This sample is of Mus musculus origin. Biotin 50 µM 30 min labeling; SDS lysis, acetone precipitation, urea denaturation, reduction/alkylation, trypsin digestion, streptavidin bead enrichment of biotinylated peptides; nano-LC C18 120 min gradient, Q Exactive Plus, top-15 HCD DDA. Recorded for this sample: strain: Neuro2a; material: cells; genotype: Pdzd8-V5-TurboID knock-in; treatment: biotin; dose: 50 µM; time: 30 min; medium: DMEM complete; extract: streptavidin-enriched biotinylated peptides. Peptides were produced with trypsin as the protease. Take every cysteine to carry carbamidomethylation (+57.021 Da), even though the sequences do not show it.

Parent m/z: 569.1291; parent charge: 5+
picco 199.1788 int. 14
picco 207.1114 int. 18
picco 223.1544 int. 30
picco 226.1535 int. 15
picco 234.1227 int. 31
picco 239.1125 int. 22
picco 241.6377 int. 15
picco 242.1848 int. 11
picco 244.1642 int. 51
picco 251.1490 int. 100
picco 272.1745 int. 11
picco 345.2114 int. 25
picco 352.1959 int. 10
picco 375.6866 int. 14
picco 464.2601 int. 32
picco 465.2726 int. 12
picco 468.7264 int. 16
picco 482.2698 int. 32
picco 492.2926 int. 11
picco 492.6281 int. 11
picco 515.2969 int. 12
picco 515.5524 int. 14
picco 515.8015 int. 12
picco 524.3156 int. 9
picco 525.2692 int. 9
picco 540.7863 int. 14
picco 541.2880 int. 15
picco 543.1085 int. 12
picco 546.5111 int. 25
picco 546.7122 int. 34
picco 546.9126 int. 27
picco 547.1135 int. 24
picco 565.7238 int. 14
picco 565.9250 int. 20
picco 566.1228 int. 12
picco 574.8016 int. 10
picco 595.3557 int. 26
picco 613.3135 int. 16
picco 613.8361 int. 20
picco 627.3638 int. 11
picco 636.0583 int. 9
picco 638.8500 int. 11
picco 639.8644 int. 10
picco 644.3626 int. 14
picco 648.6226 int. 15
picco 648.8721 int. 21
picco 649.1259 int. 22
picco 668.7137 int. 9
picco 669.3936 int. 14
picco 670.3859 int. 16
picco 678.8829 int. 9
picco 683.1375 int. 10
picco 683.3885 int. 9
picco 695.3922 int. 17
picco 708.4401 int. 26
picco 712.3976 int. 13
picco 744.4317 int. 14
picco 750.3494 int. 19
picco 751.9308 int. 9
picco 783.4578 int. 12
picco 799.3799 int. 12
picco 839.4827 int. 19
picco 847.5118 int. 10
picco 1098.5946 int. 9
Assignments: {"244.1642": "y2", "345.2114": "y3", "482.2698": "y4", "241.6377": "y4++", "595.3557": "y5", "708.4401": "y6", "839.4827": "y7", "1098.5946": "y9", "613.8361": "y10++", "670.3859": "y11++", "783.4578": "y13++", "847.5118": "y14++", "636.0583": "y16+++", "546.5111": "y22^5", "251.1490": "b2", "613.3135": "b5", "375.6866": "b6++", "468.7264": "b7++", "525.2692": "b8++", "574.8016": "b9++", "638.8500": "b10++", "695.3922": "b11++", "751.9308": "b12++", "226.1535": "y2-H2O", "464.2601": "y4-H2O", "540.7863": "y9-H2O++", "541.2880": "y9-NH3++", "234.1227": "b4-H2O++", "223.1544": "a2", "565.7238": "precursor-NH3^5", "239.1125": "internal HT", "242.1848": "internal KL", "352.1959": "internal IHT", "546.7122": "y22^5 isotope", "546.9126": "y22^5 2nd isotope", "547.1135": "y22^5 3rd isotope", "565.9250": "precursor-NH3^5 isotope", "566.1228": "precursor-NH3^5 2nd isotope"}
Sequence: LHSFQHWLVKLIIKQMMLIHTPK [99%]
PTMs: none | Monoisotopic mass: 2840.6074 Da | Cleavages seen: 18 of 22 | Residues whose order the peaks leave open: S3-Q5, Q15-M16, P22-K23